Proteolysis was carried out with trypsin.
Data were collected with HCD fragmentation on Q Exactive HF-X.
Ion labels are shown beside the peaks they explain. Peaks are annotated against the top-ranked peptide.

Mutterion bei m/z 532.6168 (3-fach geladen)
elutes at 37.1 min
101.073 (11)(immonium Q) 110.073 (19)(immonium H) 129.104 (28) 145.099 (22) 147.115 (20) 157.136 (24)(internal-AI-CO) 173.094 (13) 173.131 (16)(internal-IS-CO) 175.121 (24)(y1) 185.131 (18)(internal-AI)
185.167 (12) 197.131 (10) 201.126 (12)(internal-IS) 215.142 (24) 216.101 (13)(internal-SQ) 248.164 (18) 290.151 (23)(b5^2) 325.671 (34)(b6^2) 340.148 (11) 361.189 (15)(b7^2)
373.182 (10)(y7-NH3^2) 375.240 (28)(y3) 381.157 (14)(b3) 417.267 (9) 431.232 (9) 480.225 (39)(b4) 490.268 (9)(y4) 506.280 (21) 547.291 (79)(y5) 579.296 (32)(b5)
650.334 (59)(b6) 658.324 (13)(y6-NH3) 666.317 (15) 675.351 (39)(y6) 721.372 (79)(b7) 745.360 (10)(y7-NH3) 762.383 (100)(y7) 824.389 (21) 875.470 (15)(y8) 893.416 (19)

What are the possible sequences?
HDQVVAAISQGDTVR
How sure: secure

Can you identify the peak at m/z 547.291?
The signal at m/z 547.291 corresponds to y5, namely the last 5 residues (GDTVR), charge 1+.